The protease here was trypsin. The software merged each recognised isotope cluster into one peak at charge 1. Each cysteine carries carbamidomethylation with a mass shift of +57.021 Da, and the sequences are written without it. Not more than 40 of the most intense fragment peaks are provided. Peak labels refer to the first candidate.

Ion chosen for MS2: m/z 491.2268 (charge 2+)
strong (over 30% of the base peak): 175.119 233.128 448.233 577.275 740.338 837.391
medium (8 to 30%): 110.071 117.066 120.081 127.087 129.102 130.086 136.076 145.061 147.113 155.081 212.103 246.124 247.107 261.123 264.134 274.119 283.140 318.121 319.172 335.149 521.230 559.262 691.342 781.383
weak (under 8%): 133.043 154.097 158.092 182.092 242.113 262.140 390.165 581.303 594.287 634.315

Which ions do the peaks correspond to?
175.119 (y1 +R) | 335.149 (y2 +C) | 448.233 (y3 +L) | 577.275 (y4 +E) | 740.338 (y5 +Y) | 837.391 (y6 +P) | 145.061 (b2 +SG) | 242.113 (b3 +P) | 158.092 (y1-NH3) | 318.121 (y2-NH3) | 559.262 (y4-H2O) | 117.066 (a2) | 127.087 (internal-GP-CO) | 155.081 (internal-GP) | 233.128 (internal-PY-CO) | 261.123 (internal-PY) | 274.119 (internal-LC) | 390.165 (internal-PYE) | 133.043 (imm C(cam)) | 136.076 (imm Y)

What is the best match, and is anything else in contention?
SGPYELCR
Match confidence: near certain
Other candidates: none

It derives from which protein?
Transcription elongation factor SPT6 (LOC126911992, A0A9R0F0C7, Spodoptera frugiperda), residues 528 to 535 (shared; other genes: 2).

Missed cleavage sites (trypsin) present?
Zero missed sites.

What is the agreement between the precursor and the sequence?
The deviation from the calculated m/z of 491.2266 is +0.5 ppm.

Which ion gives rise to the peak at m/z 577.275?
Peak at m/z 577.275, assigned y4: the last 4 residues (ELCR), charge 1+.